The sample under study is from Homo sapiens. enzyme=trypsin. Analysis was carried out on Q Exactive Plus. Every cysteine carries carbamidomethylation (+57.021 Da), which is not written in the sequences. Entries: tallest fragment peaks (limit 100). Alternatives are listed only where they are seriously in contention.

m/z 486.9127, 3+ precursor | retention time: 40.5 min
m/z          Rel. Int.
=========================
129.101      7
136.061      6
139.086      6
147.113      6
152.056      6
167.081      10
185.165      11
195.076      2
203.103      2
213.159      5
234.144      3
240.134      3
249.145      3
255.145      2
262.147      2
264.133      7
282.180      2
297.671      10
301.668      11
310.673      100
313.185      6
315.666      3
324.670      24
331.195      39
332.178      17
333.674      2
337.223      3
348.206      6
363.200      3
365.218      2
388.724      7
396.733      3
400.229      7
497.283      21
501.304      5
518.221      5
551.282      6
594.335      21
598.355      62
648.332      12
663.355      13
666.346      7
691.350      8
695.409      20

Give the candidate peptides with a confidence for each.
EKELS(ph)PPPGLPSK
Reliability: very strong, 99%

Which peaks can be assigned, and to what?
y1-H2O (129.101), y1 (147.113), y2 (234.144), b2-H2O (240.134), y3-H2O (313.185), y3 (331.195), b6-H3PO4^2 (333.674), y7^2 (348.206), PPGL internal (365.218), y8^2 (396.733), y5 (501.304), y6 (598.355), b6-H3PO4 (666.346), y7 (695.409)

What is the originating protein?
Kinesin-like protein KIF21A (KIF21A, Q7Z4S6), residues 1208 to 1220.

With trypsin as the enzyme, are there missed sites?
Number missed: 1, directly after K2.

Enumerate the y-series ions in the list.
y1, y2, y3, y5, y6, y7 and y8.

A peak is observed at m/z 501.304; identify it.
The peak at m/z 501.304 is assigned to y5, which represents the last 5 residues (GLPSK), charge 1+.